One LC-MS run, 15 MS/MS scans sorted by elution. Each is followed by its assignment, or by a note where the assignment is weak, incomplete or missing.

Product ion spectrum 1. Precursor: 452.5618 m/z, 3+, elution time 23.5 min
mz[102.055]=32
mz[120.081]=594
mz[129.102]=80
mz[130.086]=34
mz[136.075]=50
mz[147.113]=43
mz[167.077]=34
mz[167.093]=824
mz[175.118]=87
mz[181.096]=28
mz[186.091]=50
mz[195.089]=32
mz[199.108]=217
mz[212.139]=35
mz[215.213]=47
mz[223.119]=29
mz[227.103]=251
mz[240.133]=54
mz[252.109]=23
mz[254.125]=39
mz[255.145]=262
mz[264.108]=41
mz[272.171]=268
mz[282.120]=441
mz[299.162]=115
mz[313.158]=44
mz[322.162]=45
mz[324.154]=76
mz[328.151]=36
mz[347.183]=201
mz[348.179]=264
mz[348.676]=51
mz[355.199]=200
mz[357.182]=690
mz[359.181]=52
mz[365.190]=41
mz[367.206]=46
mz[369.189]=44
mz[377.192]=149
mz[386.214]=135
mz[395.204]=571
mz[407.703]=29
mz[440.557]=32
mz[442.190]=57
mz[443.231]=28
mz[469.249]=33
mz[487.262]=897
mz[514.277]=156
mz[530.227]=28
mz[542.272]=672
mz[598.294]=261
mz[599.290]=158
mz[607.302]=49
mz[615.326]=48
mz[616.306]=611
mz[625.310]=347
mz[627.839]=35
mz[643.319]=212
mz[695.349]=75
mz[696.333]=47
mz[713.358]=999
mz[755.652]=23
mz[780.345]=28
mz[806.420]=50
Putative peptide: H[Carbamidomethyl]SIFTPETNPR
How sure: 0.75
Not ruled out: [Carbamidomethyl]-HSIFTPETNPR, 0.10
The fragments leave the site open.
Assignments (top candidate):
mz,ion
102.055,imm(E)
120.081,imm(F)
167.093,a1
175.118,y1
181.096,TP-H2O internal
199.108,TP internal
227.103,PE internal
254.125,a2
255.145,y2-NH3
264.108,b2-H2O
272.171,y2
282.120,b2
313.158,b5-H2O++
322.162,b5++
328.151,TPE internal
348.179,y6-H2O++
357.182,y6++
367.206,a3
369.189,y3-NH3
377.192,b3-H2O
386.214,y3
395.204,b3
407.703,y7++
442.190,PETN internal
469.249,y4-H2O
487.262,y4
514.277,a4
542.272,b4
598.294,y5-H2O
615.326,a5
616.306,y5
625.310,b5-H2O
643.319,b5
695.349,y6-H2O
696.333,y6-NH3
713.358,y6

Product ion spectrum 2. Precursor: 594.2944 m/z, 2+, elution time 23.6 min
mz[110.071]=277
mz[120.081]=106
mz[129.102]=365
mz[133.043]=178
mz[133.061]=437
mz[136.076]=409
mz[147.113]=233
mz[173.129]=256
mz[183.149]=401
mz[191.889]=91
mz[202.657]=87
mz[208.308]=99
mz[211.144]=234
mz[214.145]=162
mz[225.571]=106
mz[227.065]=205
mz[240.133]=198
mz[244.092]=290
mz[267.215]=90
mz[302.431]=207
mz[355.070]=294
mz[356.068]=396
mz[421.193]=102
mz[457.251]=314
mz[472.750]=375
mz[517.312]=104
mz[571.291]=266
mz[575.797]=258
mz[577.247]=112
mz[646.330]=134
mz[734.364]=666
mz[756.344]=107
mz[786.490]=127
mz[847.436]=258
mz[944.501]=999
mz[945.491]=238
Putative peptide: DQPIYNPGQR
How sure: 0.99
Mods: none
Chemical formula: C51H78N16O17
Backbone bonds with an ion: 5 of 9
Termini: one end was not made by the enzyme
Assignments:
mz,ion
136.076,imm(Y)
183.149,PI-CO internal
211.144,PI internal
227.065,b2-NH3
244.092,b2
457.251,y4
472.750,y8++
571.291,y5
734.364,y6
847.436,y7
944.501,y8

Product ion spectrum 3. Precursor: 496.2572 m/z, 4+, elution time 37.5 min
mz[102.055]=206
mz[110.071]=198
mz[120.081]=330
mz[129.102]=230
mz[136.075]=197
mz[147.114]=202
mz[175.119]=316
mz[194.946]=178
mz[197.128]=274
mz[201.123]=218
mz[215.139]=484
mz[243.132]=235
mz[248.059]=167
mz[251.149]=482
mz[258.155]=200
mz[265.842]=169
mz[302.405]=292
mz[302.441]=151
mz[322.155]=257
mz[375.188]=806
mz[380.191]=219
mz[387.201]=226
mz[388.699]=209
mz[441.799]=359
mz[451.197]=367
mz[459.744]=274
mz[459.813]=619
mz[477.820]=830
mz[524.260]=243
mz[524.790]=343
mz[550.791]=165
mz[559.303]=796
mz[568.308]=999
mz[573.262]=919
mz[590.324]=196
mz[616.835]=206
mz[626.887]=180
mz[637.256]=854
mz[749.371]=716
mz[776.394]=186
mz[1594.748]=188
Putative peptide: LHELQEK[Carbamidomethyl]LSPLGEEM[Oxidation]R
How sure: 0.65
Not ruled out: LHELQE[Carbamidomethyl]KLSPLGEEM[Oxidation]R, 0.05
The fragments leave the site open.
Assignments (top candidate):
mz,ion
102.055,imm(E)
110.071,imm(H)
175.119,y1
251.149,b2
258.155,y2-CH4SO
322.155,y2
380.191,b3
387.201,y3-CH4SO
451.197,y3
459.744,b7-NH3++
524.260,y9++
524.790,b8++
559.303,b9-H2O++
568.308,b9++
573.262,y5-CH4SO
616.835,b10++
637.256,y5

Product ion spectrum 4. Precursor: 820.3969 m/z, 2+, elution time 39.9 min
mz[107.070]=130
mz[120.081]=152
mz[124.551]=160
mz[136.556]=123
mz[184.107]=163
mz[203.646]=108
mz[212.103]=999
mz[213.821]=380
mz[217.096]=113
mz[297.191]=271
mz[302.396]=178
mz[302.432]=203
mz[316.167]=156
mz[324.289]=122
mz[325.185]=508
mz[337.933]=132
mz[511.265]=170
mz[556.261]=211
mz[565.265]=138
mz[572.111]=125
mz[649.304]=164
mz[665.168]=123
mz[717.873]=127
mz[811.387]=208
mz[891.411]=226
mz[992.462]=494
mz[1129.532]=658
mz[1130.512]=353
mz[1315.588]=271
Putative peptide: [Delta:H(2)C(2)]-NALWHTGDTESQVR
How sure: 0.40
Assignments:
mz,ion
184.107,a2
212.103,b2
297.191,a3
325.185,b3
511.265,b4
556.261,y10-H2O++
565.265,y10++
649.304,y11-H2O++
811.387,p-H2O++
891.411,y8
992.462,y9
1129.532,y10
1315.588,y11

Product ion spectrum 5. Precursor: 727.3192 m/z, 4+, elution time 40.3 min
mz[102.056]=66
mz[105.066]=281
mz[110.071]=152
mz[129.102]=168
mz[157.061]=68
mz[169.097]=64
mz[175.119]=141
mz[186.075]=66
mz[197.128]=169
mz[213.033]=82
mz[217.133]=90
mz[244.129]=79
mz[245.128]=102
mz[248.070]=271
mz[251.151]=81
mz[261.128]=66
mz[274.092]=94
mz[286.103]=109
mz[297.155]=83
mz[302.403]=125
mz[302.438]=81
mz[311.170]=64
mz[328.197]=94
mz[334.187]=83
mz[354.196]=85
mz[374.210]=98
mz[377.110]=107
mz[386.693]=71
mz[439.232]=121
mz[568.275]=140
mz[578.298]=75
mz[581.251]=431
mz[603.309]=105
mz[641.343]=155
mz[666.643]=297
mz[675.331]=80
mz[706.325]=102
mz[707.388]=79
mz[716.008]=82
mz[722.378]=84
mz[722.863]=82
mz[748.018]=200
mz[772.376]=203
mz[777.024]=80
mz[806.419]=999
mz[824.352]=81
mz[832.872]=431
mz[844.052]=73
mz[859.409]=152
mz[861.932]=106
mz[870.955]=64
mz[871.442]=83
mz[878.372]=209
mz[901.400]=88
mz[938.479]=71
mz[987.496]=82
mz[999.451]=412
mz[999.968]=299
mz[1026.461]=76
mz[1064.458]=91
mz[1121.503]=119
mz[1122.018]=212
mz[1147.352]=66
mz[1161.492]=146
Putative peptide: SC[Carbamidomethyl]ESNSPFPVHPGTAEC[Carbamidomethyl]C[Carbamidomethyl]TK[Carbamidomethyl]EGLER
How sure: 0.35
Assignments:
mz,ion
102.056,imm(E)
110.071,imm(H)
175.119,y1
248.070,b2
334.187,PVH internal
377.110,b3
603.309,y5
666.643,y17+++
748.018,y19+++
777.024,y20+++
824.352,y14-NH3++
832.872,y14++
844.052,y22+++
901.400,y15++
999.451,y17++

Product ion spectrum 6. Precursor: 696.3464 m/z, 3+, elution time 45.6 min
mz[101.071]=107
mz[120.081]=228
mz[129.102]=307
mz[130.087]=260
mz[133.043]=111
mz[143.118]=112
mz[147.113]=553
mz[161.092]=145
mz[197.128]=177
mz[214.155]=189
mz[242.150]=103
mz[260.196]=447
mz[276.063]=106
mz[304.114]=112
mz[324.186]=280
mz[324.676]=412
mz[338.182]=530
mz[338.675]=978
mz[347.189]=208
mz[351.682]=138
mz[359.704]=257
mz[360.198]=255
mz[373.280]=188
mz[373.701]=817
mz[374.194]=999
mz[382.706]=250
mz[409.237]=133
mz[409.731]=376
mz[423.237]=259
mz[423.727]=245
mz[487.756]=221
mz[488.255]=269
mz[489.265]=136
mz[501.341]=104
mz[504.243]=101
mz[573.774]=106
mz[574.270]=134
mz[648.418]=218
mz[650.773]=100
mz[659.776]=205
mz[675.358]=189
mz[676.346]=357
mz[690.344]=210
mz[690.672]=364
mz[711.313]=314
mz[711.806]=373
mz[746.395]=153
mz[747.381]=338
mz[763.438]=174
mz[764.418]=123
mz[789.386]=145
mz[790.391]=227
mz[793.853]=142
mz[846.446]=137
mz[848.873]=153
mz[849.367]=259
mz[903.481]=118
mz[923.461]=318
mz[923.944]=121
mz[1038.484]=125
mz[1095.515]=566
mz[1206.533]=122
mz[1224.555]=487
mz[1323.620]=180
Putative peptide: QLK[Carbamidomethyl]EHAVEGDC[Carbamidomethyl]DFQLLK
How sure: 0.40
Not ruled out: QLKEH[Carbamidomethyl]AVEGDC[Carbamidomethyl]DFQLLK, 0.30
The fragments leave the site open.
Assignments (top candidate):
mz,ion
101.071,a1
120.081,imm(F)
129.102,y1-H2O
130.087,y1-NH3
133.043,imm(C(cam))
147.113,y1
214.155,a2
242.150,b2
260.196,y2
276.063,DC[Carbamidomethyl] internal
338.182,b5-H2O++
338.675,b5-NH3++
347.189,b5++
373.280,y3
373.701,b6-H2O++
374.194,b6-NH3++
382.706,b6++
423.237,b7-H2O++
423.727,b7-NH3++
487.756,b8-H2O++
488.255,b8-NH3++
501.341,y4
504.243,DFQL internal
573.774,b10-H2O++
574.270,b10-NH3++
648.418,y5
675.358,b5-H2O
676.346,b5-NH3
690.344,p-H2O+++
690.672,p-NH3+++
711.313,b12-H2O++
711.806,b12-NH3++
746.395,b6-H2O
747.381,b6-NH3
763.438,y6
764.418,b6
793.853,b13++
846.446,b7-NH3
848.873,b14-H2O++
849.367,b14-NH3++
923.461,y7
1038.484,y8
1095.515,y9
1206.533,y10-H2O
1224.555,y10
1323.620,y11

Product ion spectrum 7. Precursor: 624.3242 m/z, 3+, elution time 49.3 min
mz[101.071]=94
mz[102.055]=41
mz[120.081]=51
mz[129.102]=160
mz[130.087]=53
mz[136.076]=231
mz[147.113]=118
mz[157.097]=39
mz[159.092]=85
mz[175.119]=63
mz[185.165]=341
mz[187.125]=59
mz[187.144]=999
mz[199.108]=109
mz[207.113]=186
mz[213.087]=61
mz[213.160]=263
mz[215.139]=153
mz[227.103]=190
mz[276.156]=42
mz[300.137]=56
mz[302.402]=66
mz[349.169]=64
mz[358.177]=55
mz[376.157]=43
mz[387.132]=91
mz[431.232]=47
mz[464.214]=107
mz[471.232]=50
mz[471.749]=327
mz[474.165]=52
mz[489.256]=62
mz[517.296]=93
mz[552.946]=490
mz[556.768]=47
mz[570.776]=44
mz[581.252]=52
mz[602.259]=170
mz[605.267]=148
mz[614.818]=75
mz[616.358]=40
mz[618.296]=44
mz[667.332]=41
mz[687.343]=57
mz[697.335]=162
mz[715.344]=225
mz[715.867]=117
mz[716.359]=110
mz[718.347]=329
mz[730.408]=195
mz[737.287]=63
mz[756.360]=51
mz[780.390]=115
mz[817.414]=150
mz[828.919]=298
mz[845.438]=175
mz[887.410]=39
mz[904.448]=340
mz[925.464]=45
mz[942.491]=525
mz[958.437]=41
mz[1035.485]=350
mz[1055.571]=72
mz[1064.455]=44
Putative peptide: TLPEC[Carbamidomethyl]SKLPN[Deamidated]NVLQEK
How sure: 0.90
Not ruled out: TLPEC[Carbamidomethyl]SKLPNN[Deamidated]VLQEK, 0.10
The fragments leave the site open.
Mods: carbamidomethylation on C5 and deamidation on N10
Chemical formula: C80H135N21O28S
Backbone bonds with an ion: 11 of 15
Assignments (top candidate):
mz,ion
101.071,imm(Q)
102.055,imm(E)
129.102,y1-H2O
130.087,y1-NH3
147.113,y1
187.144,a2
215.139,b2
276.156,y2
387.132,PEC[Carbamidomethyl] internal
471.749,y8++
474.165,PEC[Carbamidomethyl]S internal
517.296,y4
552.946,y14+++
602.259,PEC[Carbamidomethyl]SK internal
616.358,y5
715.344,PEC[Carbamidomethyl]SKL internal
715.867,y12++
730.408,y6
780.390,y13++
828.919,y14++
845.438,y7
925.464,y8-NH3
942.491,y8
1055.571,y9

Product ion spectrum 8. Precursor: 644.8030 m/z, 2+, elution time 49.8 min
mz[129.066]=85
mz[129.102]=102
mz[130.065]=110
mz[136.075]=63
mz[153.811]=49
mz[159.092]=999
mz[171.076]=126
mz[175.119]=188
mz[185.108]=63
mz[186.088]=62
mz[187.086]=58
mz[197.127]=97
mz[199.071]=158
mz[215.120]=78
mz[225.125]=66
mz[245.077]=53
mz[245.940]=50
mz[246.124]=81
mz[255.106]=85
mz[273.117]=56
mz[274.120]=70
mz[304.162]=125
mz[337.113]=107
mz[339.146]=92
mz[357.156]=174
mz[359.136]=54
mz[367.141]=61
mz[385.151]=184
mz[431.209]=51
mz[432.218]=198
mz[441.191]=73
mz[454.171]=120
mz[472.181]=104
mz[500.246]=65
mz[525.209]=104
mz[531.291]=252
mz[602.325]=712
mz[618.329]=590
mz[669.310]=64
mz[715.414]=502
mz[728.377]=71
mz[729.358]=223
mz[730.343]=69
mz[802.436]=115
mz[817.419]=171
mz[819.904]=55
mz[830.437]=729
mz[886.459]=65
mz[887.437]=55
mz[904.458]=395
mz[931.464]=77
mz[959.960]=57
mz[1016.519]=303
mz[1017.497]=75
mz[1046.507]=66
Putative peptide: [Delta:H(2)C(2)]-DGWSAQPTC[Carbamidomethyl]IK
How sure: 0.35
Assignments:
mz,ion
129.102,y1-H2O
159.092,imm(W)
171.076,a2
199.071,b2
246.124,WS-CO internal
274.120,WS internal
357.156,a3
359.136,PTC[Carbamidomethyl] internal
367.141,b3-H2O
385.151,b3
454.171,b4-H2O
472.181,b4
525.209,b5-H2O
618.329,y5
728.377,y6-H2O
729.358,y6-NH3
817.419,y7
886.459,y8-H2O
887.437,y8-NH3
904.458,y8

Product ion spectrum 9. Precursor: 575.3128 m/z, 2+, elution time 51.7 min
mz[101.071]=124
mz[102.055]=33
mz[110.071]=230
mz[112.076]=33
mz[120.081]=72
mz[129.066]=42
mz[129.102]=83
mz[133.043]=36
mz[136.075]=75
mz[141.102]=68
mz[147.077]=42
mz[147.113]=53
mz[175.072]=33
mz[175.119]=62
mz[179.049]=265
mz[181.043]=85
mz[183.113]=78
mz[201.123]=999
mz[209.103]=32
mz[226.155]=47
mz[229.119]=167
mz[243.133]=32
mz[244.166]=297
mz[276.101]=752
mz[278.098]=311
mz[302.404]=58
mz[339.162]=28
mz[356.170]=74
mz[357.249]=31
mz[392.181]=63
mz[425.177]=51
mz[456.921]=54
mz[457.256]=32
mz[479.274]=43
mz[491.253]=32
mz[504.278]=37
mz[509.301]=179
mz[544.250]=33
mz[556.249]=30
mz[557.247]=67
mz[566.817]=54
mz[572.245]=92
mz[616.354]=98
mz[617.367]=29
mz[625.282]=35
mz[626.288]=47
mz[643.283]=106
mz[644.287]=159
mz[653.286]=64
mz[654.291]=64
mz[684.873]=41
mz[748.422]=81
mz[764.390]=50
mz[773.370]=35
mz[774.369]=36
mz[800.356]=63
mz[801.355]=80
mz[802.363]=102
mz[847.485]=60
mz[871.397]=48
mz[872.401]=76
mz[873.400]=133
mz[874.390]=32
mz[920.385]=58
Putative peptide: SSQVDLYIPK
How sure: 0.85
Mods: none
Chemical formula: C52H84N12O17
Backbone bonds with an ion: 6 of 9
Termini: one end was not made by the enzyme
Assignments:
mz,ion
101.071,imm(Q)
129.102,y1-H2O
136.075,imm(Y)
147.077,a2
147.113,y1
175.072,b2
226.155,y2-H2O
244.166,y2
357.249,y3
479.274,y8-H2O++
748.422,y6
847.485,y7

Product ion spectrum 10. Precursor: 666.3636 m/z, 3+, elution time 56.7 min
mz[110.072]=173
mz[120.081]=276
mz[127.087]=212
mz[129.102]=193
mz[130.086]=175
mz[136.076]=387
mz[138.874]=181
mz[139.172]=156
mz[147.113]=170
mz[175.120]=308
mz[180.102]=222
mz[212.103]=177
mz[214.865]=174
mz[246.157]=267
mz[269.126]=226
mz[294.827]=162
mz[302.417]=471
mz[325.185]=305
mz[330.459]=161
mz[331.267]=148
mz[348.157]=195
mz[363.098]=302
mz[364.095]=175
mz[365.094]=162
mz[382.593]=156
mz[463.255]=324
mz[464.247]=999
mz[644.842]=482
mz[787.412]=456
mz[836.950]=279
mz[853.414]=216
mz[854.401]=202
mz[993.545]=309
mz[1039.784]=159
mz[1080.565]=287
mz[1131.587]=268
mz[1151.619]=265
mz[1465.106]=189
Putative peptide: NPLVWVHASPEH[Carbamidomethyl]VVVTR
How sure: 0.65
Not ruled out: NPLVWVHASPE[Carbamidomethyl]HVVVTR, 0.10
The fragments leave the site open.
Assignments (top candidate):
mz,ion
110.072,imm(H)
175.120,y1
212.103,b2
325.185,b3
644.842,y11++
787.412,y13++
836.950,y14++
993.545,y8
1080.565,y9
1151.619,y10

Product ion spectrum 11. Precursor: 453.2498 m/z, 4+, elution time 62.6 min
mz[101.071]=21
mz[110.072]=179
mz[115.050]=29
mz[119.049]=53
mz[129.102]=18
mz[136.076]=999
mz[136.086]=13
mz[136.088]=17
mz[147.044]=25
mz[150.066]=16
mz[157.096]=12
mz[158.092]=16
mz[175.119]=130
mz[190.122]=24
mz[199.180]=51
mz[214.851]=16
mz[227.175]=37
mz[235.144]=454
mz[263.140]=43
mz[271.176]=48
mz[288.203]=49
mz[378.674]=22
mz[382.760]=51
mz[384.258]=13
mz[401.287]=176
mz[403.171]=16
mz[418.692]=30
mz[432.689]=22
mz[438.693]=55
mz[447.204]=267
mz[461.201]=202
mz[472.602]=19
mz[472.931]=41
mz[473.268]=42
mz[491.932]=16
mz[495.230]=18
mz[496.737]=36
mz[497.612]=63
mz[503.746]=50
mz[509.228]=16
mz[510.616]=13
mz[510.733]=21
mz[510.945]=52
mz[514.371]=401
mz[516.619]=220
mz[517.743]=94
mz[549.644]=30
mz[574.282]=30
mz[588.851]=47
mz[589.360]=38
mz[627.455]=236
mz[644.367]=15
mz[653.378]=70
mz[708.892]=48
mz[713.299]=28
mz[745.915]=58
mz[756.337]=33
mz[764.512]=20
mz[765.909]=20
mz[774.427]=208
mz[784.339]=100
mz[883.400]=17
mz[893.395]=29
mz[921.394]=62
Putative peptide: YVGGQEH[Carbamidomethyl]FAHLLILR
How sure: 0.70
Assignments:
mz,ion
101.071,imm(Q)
110.072,imm(H)
115.050,GG internal
129.102,VG-CO internal
136.076,imm(Y)
157.096,VG internal
158.092,y1-NH3
175.119,y1
199.180,LL-CO internal
227.175,LL internal
235.144,a2
263.140,b2
271.176,y2-NH3
288.203,y2
382.760,y6++
384.258,y3-NH3
401.287,y3
497.612,y12+++
514.371,y4
516.619,y13+++
549.644,y14+++
588.851,y9++
627.455,y5
644.367,y10-H2O++
653.378,y10++
708.892,y11-NH3++
745.915,y12++
764.512,y6
765.909,y13-NH3++
774.427,y13++

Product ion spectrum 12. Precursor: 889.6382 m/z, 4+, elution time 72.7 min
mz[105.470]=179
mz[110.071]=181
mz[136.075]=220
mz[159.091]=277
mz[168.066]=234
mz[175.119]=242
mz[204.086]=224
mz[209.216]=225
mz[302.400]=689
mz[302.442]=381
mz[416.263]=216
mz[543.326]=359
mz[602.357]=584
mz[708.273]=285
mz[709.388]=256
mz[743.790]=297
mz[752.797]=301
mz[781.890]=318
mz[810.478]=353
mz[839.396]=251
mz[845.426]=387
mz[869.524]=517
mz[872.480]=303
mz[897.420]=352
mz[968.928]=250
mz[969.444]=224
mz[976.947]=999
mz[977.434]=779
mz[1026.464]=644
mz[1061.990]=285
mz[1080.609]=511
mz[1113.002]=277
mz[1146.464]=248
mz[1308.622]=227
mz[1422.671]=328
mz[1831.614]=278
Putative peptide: QC[Carbamidomethyl]RPN[Deamidated]GMWDGETAVC[Carbamidomethyl]DN[Deamidated]GAGHC[Carbamidomethyl]PNPGISLGAVR
How sure: 0.85
Mods: carbamidomethylation on C2, deamidation on N5, carbamidomethylation on C15, deamidation on N17 and carbamidomethylation on C22
Chemical formula: C144H223N47O51S4
Backbone bonds with an ion: 10 of 32
Assignments:
mz,ion
110.071,imm(H)
159.091,imm(W)
175.119,y1
602.357,y6
708.273,b12-H2O++
743.790,b13-H2O++
752.797,b13++
781.890,y16++
839.396,y17++
869.524,y9
976.947,y19++
1026.464,y20++
1061.990,y21++
1080.609,y11
1146.464,b9

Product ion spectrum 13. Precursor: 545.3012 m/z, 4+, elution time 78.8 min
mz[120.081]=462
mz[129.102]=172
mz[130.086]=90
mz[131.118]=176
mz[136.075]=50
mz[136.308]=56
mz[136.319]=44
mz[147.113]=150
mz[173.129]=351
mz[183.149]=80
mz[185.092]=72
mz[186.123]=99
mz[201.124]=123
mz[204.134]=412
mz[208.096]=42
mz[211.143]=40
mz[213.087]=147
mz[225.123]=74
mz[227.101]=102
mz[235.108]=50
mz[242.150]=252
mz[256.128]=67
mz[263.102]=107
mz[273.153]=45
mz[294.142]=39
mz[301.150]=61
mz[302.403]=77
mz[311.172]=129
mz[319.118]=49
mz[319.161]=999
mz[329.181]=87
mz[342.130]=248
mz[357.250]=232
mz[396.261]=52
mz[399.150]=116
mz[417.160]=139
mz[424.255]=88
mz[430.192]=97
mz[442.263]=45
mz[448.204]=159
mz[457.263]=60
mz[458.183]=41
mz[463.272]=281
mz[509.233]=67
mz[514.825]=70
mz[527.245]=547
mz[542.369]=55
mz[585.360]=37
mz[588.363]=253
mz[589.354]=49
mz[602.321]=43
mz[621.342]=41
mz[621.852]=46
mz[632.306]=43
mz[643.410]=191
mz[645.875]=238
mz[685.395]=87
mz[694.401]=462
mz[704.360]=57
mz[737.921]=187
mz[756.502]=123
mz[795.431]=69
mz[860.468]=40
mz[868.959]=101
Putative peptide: LQSLFDSPDFSK[Carbamidomethyl]ITGKPIK
How sure: 0.75
Assignments:
mz,ion
120.081,imm(F)
129.102,y1-H2O
130.086,y1-NH3
147.113,y1
173.129,SL-CO internal
183.149,PI-CO internal
185.092,SP internal
186.123,GK internal
201.124,SL internal
211.143,PI internal
213.087,PD internal
225.123,b2-NH3
235.108,FS internal
242.150,b2
263.102,FD internal
273.153,SK[Carbamidomethyl] internal
311.172,b3-H2O
329.181,b3
357.250,y3
396.261,GKPI internal
424.255,b4-H2O
442.263,b4
463.272,y12+++
514.825,y9++
542.369,y5
588.363,y10++
632.306,PDFSK[Carbamidomethyl] internal
643.410,y6
645.875,y11++
685.395,y12-H2O++
694.401,y12++
704.360,b6
737.921,y13++
756.502,y7
795.431,y14++
868.959,y15++

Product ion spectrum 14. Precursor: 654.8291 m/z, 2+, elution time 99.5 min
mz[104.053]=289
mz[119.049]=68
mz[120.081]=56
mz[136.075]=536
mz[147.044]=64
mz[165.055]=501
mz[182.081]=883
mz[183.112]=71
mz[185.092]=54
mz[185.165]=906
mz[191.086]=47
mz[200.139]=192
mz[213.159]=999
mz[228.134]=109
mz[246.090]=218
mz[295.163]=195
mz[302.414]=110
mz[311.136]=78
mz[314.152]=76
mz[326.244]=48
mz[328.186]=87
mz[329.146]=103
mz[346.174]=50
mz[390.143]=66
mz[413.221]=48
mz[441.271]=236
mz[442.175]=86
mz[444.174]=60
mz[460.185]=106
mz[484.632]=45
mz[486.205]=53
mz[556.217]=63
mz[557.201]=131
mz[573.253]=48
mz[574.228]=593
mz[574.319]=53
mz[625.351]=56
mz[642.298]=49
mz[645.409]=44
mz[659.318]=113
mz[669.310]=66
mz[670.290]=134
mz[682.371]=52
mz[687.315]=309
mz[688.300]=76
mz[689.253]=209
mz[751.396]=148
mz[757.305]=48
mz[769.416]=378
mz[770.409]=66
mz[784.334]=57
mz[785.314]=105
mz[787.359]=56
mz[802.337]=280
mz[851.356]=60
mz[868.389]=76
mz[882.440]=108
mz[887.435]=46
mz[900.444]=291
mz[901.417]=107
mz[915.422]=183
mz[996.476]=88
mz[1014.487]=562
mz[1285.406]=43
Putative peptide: IVLDPSGSMNIY
How sure: 0.99
Mods: none
Chemical formula: C58H93N13O19S
Backbone bonds with an ion: 9 of 11
Termini: one end was not made by the enzyme
Assignments:
mz,ion
104.053,imm(M)
136.075,imm(Y)
182.081,y1
185.092,PS internal
185.165,a2
200.139,NI-CO internal
213.159,b2
228.134,NI internal
246.090,MN internal
295.163,y2
326.244,b3
328.186,VLD internal
329.146,PSGS internal
390.143,GSMN internal
441.271,b4
460.185,PSGSM internal
574.228,PSGSMN internal
625.351,b6
682.371,b7
751.396,b8-H2O
769.416,b8
851.356,y8-NH3
868.389,y8
882.440,b9-H2O
900.444,b9
996.476,b10-H2O
1014.487,b10

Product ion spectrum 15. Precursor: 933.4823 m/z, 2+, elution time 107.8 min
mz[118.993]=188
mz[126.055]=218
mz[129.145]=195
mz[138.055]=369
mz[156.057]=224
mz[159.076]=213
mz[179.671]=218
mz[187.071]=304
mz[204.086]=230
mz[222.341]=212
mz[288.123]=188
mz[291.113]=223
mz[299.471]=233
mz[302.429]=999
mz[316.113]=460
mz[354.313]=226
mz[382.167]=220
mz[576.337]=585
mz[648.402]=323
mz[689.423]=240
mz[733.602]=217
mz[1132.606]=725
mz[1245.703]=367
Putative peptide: DAEASFITNDLLGSALTK
How sure: 0.90
Mods: none
Chemical formula: C81H132N20O30
Backbone bonds with an ion: 6 of 17
Termini: one end was not made by the enzyme
Assignments:
mz,ion
159.076,a2
187.071,b2
288.123,a3
316.113,b3
576.337,y6
689.423,y7
1132.606,y11
1245.703,y12

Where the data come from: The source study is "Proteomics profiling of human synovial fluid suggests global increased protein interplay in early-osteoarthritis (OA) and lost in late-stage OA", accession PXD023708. The sample under study is from Homo sapiens. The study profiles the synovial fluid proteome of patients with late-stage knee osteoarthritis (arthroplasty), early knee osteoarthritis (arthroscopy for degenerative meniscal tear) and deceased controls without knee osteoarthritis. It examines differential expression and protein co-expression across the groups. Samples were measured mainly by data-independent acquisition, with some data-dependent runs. Recorded for this sample: material: synovial fluid; clinical group: knee osteoarthritis. Cleavage enzyme: trypsin. Fragmentation: HCD; instrument: Q Exactive HF-X.